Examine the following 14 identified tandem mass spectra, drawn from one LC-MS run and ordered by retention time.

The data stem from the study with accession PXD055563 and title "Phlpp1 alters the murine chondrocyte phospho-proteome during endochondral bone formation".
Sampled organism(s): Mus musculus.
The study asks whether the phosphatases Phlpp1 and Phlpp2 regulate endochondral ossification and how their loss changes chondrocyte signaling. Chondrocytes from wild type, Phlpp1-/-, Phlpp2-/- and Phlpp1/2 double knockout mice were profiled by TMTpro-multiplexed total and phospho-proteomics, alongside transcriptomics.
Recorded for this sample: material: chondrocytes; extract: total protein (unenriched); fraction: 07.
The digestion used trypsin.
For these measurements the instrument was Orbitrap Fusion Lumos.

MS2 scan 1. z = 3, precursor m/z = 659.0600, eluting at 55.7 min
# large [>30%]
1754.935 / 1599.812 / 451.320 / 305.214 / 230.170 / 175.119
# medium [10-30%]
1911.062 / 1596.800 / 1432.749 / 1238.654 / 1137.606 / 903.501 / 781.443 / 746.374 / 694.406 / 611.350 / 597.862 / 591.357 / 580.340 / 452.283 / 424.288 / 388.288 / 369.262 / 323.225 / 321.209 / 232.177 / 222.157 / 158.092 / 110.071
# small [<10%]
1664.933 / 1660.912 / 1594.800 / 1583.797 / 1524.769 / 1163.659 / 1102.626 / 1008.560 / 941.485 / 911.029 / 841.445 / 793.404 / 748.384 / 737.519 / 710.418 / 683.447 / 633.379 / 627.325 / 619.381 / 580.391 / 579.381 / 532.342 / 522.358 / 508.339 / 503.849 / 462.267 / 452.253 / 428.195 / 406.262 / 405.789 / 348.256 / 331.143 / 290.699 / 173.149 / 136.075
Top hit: [TMTpro]-K[TMTpro]TPVC[Carbamidomethyl]AVC[Carbamidomethyl]K[TMTpro]
Confidence: very high, 99%
Calculated mass: 1974.1576 Da; Error: +0.3 ppm; From protein: Tensin-2 (Tns2, Q8CGB6); Location: 42-50; Organism: Mus musculus
Assigned peaks: 451.320 [y1], 611.350 [y2], 710.418 [y3], 941.485 [y5], 1137.606 [y7], 1238.654 [y8], 737.519 [b1], 369.262 [b1++], 597.862 [b5++], 633.379 [b6++], 305.214 [cleaved tag]

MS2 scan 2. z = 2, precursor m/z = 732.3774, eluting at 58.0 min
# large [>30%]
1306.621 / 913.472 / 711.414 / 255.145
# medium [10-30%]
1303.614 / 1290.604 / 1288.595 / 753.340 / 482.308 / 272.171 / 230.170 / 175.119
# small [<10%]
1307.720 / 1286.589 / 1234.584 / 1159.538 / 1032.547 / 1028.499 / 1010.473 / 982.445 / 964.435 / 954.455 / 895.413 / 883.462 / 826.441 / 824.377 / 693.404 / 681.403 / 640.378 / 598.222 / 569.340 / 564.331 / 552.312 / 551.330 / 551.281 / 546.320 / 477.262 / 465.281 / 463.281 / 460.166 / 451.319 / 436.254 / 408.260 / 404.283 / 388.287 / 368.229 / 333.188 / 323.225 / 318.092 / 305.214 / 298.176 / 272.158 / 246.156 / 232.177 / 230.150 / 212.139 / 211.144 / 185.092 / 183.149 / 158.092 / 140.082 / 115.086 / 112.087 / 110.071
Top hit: [TMTpro]-MDSDAASPLPR
Confidence: very high, 99%
Calculated mass: 1462.7411 Da; Error: -0.6 ppm; From protein: Pleckstrin homology-like domain family B member 1 (Phldb1, Q6PDH0); Location: 970-980; Organism: Mus musculus
Assigned peaks: 175.119 [y1], 272.171 [y2], 482.308 [y4], 569.340 [y5], 640.378 [y6], 711.414 [y7], 826.441 [y8], 913.472 [y9], 1028.499 [y10], 436.254 [b1], 551.281 [b2], 753.340 [b4], 824.377 [b5], 895.413 [b6], 982.445 [b7], 158.092 [y1-NH3], 255.145 [y2-NH3], 368.229 [y3-NH3], 465.281 [y4-NH3], 551.330 [y5-H2O], 552.312 [y5-NH3], 693.404 [y7-H2O], 964.435 [b7-H2O], 408.260 [a1], 954.455 [a7], 183.149 [PL-CO internal], 185.092 [SP internal], 211.144 [PL internal], 298.176 [SPL internal], 318.092 [DSD internal], 112.087 [R-NH3 immonium], 305.214 [cleaved tag]

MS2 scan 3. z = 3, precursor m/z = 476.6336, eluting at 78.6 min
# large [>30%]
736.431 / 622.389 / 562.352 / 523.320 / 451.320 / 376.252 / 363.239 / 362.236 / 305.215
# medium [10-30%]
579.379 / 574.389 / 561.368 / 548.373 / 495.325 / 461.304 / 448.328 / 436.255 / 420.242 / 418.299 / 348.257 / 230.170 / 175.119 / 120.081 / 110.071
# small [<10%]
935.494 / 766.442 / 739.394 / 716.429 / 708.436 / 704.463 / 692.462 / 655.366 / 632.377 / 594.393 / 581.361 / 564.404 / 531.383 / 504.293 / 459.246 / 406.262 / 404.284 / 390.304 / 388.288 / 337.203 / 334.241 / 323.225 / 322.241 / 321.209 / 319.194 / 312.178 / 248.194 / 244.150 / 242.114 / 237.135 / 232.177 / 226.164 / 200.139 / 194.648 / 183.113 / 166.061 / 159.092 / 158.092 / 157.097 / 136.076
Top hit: [TMTpro]-AFVNIQK[TMTpro]
Confidence: very high, 99%
Calculated mass: 1426.8793 Da; Error: -0.3 ppm; From protein: Ribosomal biogenesis factor (Rbis, Q0VG62); Location: 53-59; Organism: Mus musculus
Assigned peaks: 451.320 [y1], 226.164 [y1++], 579.379 [y2], 692.462 [y3], 376.252 [b1], 523.320 [b2], 622.389 [b3], 736.431 [b4], 561.368 [y2-H2O], 562.352 [y2-NH3], 348.257 [a1], 495.325 [a2], 594.393 [a3], 708.436 [a4], 120.081 [F immonium], 305.215 [cleaved tag]

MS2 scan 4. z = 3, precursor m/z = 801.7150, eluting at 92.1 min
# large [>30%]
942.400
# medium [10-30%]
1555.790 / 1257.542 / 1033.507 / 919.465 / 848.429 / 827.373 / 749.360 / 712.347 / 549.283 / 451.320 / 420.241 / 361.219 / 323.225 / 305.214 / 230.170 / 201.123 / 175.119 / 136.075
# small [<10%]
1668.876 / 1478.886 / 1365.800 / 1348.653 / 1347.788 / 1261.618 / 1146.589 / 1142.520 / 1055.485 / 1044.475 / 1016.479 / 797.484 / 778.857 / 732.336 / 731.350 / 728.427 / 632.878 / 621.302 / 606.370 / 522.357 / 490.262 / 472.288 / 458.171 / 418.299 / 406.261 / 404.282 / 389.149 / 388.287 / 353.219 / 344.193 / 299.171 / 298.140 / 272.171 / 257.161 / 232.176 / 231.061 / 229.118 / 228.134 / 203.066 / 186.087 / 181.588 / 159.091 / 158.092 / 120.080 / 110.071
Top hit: [TMTpro]-DEYDDLSDLNAVQMESVR
Confidence: very high, 99%
Calculated mass: 2402.1232 Da; Error: -0.0 ppm; From protein: Membrane-associated progesterone receptor component 2 (Pgrmc2, Q80UU9); Location: 161-178; Organism: Mus musculus
Assigned peaks: 175.119 [y1], 361.219 [y3], 490.262 [y4], 621.302 [y5], 749.360 [y6], 848.429 [y7], 919.465 [y8], 1033.507 [y9], 1146.589 [y10], 1261.618 [y11], 1348.653 [y12], 420.241 [b1], 549.283 [b2], 712.347 [b3], 827.373 [b4], 942.400 [b5], 1055.485 [b6], 1142.520 [b7], 1257.542 [b8], 158.092 [y1-NH3], 257.161 [y2-NH3], 344.193 [y3-NH3], 731.350 [y6-H2O], 732.336 [y6-NH3], 1016.479 [y9-NH3], 186.087 [NA internal], 201.123 [LS internal], 203.066 [SD internal], 228.134 [LN internal], 229.118 [DL internal], 231.061 [DD internal], 299.171 [LNA internal], 389.149 [QME internal], 136.075 [Y immonium], 305.214 [cleaved tag]

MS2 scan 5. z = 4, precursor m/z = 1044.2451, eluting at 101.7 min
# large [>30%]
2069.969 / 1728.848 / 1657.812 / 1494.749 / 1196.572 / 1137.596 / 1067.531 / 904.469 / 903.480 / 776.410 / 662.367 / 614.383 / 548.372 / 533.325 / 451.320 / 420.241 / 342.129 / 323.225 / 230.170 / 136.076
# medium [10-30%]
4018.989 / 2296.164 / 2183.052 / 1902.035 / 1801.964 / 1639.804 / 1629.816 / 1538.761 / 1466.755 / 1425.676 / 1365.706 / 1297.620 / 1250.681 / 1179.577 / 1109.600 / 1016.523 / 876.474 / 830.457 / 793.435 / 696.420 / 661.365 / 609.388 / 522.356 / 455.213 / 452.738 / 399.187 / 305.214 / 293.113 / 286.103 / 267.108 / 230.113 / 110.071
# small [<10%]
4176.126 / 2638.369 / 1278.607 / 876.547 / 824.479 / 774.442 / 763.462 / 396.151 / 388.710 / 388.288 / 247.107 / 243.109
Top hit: [TMTpro]-AAQAQEPHIDEYAPEDIIEYDYEYGETDYK[TMTpro]
Confidence: very high, 99%
Calculated mass: 4172.9512 Da; Error: +0.0 ppm
Assigned peaks: 451.320 [y1], 614.383 [y2], 830.457 [y4], 1016.523 [y6], 1179.577 [y7], 774.442 [b5], 903.480 [b6], 1137.596 [b8], 1250.681 [b9], 1365.706 [b10], 1494.749 [b11], 1657.812 [b12], 1728.848 [b13], 2069.969 [b16], 2183.052 [b17], 1639.804 [b12-H2O], 1109.600 [a8], 1466.755 [a11], 1629.816 [a12], 293.113 [EY internal], 342.129 [PED internal], 455.213 [PEDI internal], 110.071 [H immonium], 136.076 [Y immonium], 305.214 [cleaved tag]

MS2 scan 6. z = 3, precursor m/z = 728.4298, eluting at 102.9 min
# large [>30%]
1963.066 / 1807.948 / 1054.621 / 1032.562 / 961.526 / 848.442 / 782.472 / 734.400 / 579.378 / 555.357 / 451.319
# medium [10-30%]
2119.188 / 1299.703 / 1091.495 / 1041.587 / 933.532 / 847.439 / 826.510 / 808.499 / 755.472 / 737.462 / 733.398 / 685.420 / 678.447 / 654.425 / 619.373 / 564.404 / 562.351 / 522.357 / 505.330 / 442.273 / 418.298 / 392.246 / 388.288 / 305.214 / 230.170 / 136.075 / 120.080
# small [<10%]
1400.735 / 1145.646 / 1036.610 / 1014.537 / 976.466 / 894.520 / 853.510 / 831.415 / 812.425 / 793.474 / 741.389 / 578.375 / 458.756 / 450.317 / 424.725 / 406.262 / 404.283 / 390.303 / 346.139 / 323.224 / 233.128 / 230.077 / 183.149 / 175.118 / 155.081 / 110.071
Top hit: [TMTpro]-LHVTALDYLAPYAK[TMTpro]
Confidence: very high, 99%
Calculated mass: 2182.2647 Da; Error: +1.3 ppm; From protein: 60S ribosome subunit biogenesis protein NIP7 homolog (Nip7, Q9CXK8); Location: 81-94; Organism: Mus musculus
Assigned peaks: 451.319 [y1], 522.357 [y2], 685.420 [y3], 782.472 [y4], 853.510 [y5], 418.298 [b1], 555.357 [b2], 654.425 [b3], 755.472 [b4], 826.510 [b5], 1054.621 [b7], 505.330 [y2-NH3], 737.462 [b4-H2O], 808.499 [b5-H2O], 1036.610 [b7-H2O], 390.303 [a1], 110.071 [H immonium], 136.075 [Y immonium], 305.214 [cleaved tag]
Probably co-isolated: [TMTpro]-SINDNIAIFTDVQK[TMTpro]/3 at m/z 729.42, with 579.378 [y2], 619.373 [b3], 678.447 [y3], 734.400 [b4], 793.474 [y4], 848.442 [b5], 894.520 [y5], 961.526 [b6], 1032.562 [b7], 1041.587 [y6], 1145.646 [b8]

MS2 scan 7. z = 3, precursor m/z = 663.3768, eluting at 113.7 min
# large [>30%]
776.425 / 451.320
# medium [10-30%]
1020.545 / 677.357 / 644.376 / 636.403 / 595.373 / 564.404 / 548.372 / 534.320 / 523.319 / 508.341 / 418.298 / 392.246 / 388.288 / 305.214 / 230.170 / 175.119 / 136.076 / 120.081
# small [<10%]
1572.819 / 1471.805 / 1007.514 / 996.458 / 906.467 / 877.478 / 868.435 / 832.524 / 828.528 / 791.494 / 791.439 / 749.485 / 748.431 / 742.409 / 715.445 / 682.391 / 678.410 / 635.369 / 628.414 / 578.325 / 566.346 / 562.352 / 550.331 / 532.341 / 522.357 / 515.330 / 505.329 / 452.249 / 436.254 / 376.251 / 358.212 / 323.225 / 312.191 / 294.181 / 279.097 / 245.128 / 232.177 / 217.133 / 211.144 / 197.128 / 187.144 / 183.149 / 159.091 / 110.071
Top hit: [TMTpro]-WEGVPFILM[Oxidation]SGK[TMTpro]
Confidence: very high, 99%
Calculated mass: 1987.1098 Da; Error: -0.6 ppm; From protein: GDH/6PGL endoplasmic bifunctional protein (H6pd, Q8CFX1); Location: 346-357; Organism: Mus musculus
Assigned peaks: 451.320 [y1], 508.341 [y2], 595.373 [y3], 742.409 [y4], 677.357 [b3], 776.425 [b4], 1020.545 [b6], 678.410 [y4-CH4SO], 791.494 [y5-CH4SO], 748.431 [a4], 358.212 [PFI internal], 120.081 [F immonium], 159.091 [W immonium], 305.214 [cleaved tag]

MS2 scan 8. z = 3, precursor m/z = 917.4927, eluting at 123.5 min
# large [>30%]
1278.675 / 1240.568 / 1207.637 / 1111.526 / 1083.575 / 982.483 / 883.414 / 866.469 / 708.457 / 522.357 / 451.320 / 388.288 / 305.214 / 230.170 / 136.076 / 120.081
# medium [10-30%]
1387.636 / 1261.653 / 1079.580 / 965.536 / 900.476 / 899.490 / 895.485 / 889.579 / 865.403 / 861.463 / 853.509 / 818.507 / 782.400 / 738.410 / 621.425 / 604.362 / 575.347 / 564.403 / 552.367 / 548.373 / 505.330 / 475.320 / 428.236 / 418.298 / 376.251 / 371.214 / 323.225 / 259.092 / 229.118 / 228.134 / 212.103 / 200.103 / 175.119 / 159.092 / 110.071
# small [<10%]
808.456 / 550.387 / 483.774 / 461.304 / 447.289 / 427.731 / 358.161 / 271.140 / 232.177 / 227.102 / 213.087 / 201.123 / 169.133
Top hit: [TMTpro]-ETNSM[Oxidation]VEEFMLLANISVAK[TMTpro]
Confidence: very high, 99%
Calculated mass: 2749.4527 Da; Error: +1.3 ppm; From protein: Exosome complex exonuclease RRP44 (Dis3, Q9CSH3); Location: 658-676; Organism: Mus musculus
Assigned peaks: 451.320 [y1], 522.357 [y2], 621.425 [y3], 708.457 [y4], 883.414 [b5], 982.483 [b6], 1111.526 [b7], 1240.568 [b8], 1387.636 [b9], 505.330 [y2-NH3], 865.403 [b5-H2O], 358.161 [VEE internal], 120.081 [F immonium], 305.214 [cleaved tag]

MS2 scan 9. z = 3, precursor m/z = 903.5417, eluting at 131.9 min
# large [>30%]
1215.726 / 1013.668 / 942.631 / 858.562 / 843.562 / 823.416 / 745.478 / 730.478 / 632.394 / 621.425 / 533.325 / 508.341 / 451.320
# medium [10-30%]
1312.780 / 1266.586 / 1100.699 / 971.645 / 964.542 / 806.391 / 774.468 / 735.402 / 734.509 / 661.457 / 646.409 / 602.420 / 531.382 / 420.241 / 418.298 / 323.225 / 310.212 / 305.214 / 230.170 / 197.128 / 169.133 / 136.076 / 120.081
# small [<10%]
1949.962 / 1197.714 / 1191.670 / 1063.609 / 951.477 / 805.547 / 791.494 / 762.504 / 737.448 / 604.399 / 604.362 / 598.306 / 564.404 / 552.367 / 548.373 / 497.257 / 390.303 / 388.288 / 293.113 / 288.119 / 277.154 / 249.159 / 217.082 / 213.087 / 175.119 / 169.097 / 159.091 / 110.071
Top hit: [TMTpro]-LIAQIVASDPVLYSEAILGK[TMTpro]
Confidence: very high, 99%
Calculated mass: 2707.6021 Da; Error: +0.4 ppm; From protein: Ubiquitin thioesterase OTU1 (Yod1, Q8CB27); Location: 180-199; Organism: Mus musculus
Assigned peaks: 451.320 [y1], 508.341 [y2], 621.425 [y3], 734.509 [y4], 805.547 [y5], 418.298 [b1], 531.382 [b2], 602.420 [b3], 730.478 [b4], 843.562 [b5], 942.631 [b6], 1013.668 [b7], 1100.699 [b8], 1215.726 [b9], 1312.780 [b10], 604.399 [y3-NH3], 1197.714 [b9-H2O], 390.303 [a1], 169.133 [PV-CO internal], 197.128 [PV internal], 213.087 [DP internal], 217.082 [SE internal], 249.159 [LY-CO internal], 277.154 [LY internal], 288.119 [SEA internal], 310.212 [PVL internal], 136.076 [Y immonium], 305.214 [cleaved tag]

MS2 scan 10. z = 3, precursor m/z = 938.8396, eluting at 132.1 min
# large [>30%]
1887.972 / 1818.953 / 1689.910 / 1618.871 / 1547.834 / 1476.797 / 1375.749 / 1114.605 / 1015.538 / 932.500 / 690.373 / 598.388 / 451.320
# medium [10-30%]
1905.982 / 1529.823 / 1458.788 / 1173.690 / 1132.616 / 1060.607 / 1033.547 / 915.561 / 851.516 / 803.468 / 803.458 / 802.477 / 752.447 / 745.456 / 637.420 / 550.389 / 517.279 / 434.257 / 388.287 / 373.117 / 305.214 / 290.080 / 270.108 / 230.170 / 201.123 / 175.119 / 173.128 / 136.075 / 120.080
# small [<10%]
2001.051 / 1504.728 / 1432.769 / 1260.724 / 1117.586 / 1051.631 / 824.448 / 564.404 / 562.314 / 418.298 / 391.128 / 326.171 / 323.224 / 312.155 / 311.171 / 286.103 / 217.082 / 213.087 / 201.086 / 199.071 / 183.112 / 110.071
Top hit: [TMTpro]-EQQIETVC[Carbamidomethyl]ETIQSLVDSVK[TMTpro]
Confidence: very high, 99%
Calculated mass: 2813.4978 Da; Error: -0.3 ppm; From protein: Serine/threonine-protein kinase SMG1 (Smg1, Q8BKX6); Location: 3391-3409; Organism: Mus musculus
Assigned peaks: 451.320 [y1], 550.389 [y2], 637.420 [y3], 752.447 [y4], 851.516 [y5], 1051.631 [y7], 434.257 [b1], 562.314 [b2], 690.373 [b3], 803.458 [b4], 932.500 [b5], 1033.547 [b6], 1132.616 [b7], 1015.538 [b6-H2O], 1114.605 [b7-H2O], 1504.728 [b10-H2O], 373.117 [C[Carbamidomethyl]ET-H2O internal], 391.128 [C[Carbamidomethyl]ET internal], 305.214 [cleaved tag]

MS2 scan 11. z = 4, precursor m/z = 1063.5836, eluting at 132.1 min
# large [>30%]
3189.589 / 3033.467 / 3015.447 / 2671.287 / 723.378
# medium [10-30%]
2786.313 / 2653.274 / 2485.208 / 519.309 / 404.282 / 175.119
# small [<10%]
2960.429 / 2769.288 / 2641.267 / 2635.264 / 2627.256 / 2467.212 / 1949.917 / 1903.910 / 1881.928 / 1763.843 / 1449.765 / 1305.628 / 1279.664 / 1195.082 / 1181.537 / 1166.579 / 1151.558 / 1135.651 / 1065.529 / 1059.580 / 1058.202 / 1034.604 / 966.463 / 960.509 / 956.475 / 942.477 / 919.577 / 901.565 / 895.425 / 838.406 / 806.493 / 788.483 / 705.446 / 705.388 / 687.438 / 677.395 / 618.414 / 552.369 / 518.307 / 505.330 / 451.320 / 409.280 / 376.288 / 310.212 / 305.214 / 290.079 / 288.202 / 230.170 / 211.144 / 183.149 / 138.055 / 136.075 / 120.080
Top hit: [TMTpro]-VTLSTLDTC[Carbamidomethyl]ESSFTPLVVIELAQDVK[TMTpro]DETK[TMTpro]
Confidence: high, 90%
Calculated mass: 4250.3065 Da; Error: -0.3 ppm; From protein: Anoctamin-10 (Ano10, Q8BH79); Location: 3-32; Organism: Mus musculus
Assigned peaks: 451.320 [y1], 552.369 [y2], 404.282 [b1], 505.330 [b2], 618.414 [b3], 705.446 [b4], 806.493 [b5], 919.577 [b6], 1034.604 [b7], 1135.651 [b8], 687.438 [b4-H2O], 788.483 [b5-H2O], 901.565 [b6-H2O], 376.288 [a1], 120.080 [F immonium], 305.214 [cleaved tag]

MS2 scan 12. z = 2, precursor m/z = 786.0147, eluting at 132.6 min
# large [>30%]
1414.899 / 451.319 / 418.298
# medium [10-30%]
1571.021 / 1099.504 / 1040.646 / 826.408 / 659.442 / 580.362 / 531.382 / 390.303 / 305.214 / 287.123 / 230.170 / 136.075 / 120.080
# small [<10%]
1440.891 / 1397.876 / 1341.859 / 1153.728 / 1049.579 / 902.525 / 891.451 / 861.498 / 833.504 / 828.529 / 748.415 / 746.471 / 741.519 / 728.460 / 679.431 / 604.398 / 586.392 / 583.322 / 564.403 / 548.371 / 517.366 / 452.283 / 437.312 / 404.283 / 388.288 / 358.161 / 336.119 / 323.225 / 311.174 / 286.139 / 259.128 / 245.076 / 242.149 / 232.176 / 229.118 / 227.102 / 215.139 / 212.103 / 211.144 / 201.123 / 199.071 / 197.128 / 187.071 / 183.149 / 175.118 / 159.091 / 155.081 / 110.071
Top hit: [TMTpro]-LIPLLLQLTSR
Confidence: high, 90%
Calculated mass: 1570.0143 Da; Error: +0.4 ppm; From protein: BOS complex subunit NOMO1 (Nomo1, Q6GQT9); Location: 1172-1182; Organism: Mus musculus
Assigned peaks: 175.118 [y1], 1040.646 [y9], 1153.728 [y10], 418.298 [b1], 531.382 [b2], 741.519 [b4], 390.303 [a1], 1571.021 [precursor], 437.312 [IPLL internal], 305.214 [cleaved tag]

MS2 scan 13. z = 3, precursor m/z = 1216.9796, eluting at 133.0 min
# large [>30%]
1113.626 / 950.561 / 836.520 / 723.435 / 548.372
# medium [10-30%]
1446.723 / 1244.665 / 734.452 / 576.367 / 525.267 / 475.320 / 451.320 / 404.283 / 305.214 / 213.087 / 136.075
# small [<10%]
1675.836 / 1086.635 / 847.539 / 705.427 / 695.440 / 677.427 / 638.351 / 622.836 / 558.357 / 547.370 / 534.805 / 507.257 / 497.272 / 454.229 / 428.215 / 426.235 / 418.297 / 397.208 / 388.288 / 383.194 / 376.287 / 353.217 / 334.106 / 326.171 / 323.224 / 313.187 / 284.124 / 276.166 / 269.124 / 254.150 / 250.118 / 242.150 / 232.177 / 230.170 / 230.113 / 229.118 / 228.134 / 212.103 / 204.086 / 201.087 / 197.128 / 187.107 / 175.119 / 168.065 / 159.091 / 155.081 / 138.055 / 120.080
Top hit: [TMTpro]-VATFLNYMSDVEAGGATVFPDLGAAIWPK[TMTpro]
Confidence: high, 90%
Calculated mass: 3647.9195 Da; Error: -0.7 ppm; From protein: Prolyl 4-hydroxylase subunit alpha-2 (P4ha2, Q60716); Location: 453-481; Organism: Mus musculus
Assigned peaks: 451.320 [y1], 548.372 [y2], 734.452 [y3], 847.539 [y4], 404.283 [b1], 475.320 [b2], 576.367 [b3], 723.435 [b4], 836.520 [b5], 950.561 [b6], 1113.626 [b7], 1244.665 [b8], 1446.723 [b10], 558.357 [b3-H2O], 705.427 [b4-H2O], 376.287 [a1], 695.440 [a4], 201.087 [EA internal], 212.103 [GAT-H2O internal], 213.087 [PD internal], 228.134 [LN internal], 229.118 [VE internal], 230.113 [GAT internal], 242.150 [LGA internal], 313.187 [LGAA internal], 326.171 [PDL internal], 334.106 [MSD internal], 383.194 [PDLG internal], 454.229 [PDLGA internal], 525.267 [PDLGAA internal], 120.080 [F immonium], 136.075 [Y immonium], 159.091 [W immonium], 305.214 [cleaved tag]

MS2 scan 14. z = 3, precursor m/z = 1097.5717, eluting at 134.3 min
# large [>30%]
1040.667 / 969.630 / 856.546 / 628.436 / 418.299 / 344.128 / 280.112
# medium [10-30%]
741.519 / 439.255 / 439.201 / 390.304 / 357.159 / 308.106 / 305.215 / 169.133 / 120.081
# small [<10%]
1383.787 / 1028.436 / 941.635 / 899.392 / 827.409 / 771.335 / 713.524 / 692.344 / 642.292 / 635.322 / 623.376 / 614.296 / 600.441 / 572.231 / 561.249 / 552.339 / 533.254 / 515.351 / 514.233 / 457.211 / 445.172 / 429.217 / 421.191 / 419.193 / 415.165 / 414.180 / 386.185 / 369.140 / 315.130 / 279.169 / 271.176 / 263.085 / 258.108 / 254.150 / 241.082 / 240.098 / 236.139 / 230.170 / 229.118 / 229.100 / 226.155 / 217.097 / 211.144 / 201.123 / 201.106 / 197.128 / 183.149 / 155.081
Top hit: [TMTpro]-LPIIDIAPMDIGGAEQEFGVDIGPVC[Carbamidomethyl]FL
Confidence: high, 90%
Calculated mass: 3289.6939 Da; Error: -0.2 ppm; From protein: Collagen alpha-1(II) chain (Col2a1, P28481); Location: 1460-1487; Organism: Mus musculus
Assigned peaks: 279.169 [y2], 439.201 [y3], 635.322 [y5], 692.344 [y6], 418.299 [b1], 515.351 [b2], 628.436 [b3], 741.519 [b4], 856.546 [b5], 969.630 [b6], 1040.667 [b7], 1383.787 [b10], 421.191 [y3-H2O], 390.304 [a1], 600.441 [a3], 713.524 [a4], 941.635 [a6], 155.081 [GP internal], 169.133 [PV-CO internal], 183.149 [PI-CO internal], 197.128 [PV internal], 201.106 [PM-CO internal], 201.123 [ID-CO internal], 211.144 [PI internal], 229.100 [PM internal], 229.118 [ID internal], 240.098 [EQ-H2O internal], 254.150 [GPV internal], 258.108 [EQ internal], 280.112 [C[Carbamidomethyl]F-CO internal], 308.106 [C[Carbamidomethyl]F internal], 315.130 [GGAE internal], 344.128 [PMD internal], 357.159 [PVC[Carbamidomethyl] internal], 414.180 [GPVC[Carbamidomethyl] internal], 415.165 [APMD internal], 419.193 [FGVD internal], 439.255 [PIID internal], 457.211 [PMDI internal], 514.233 [PMDIG internal], 552.339 [PIIDI internal], 623.376 [PIIDIA internal], 120.081 [F immonium], 305.215 [cleaved tag]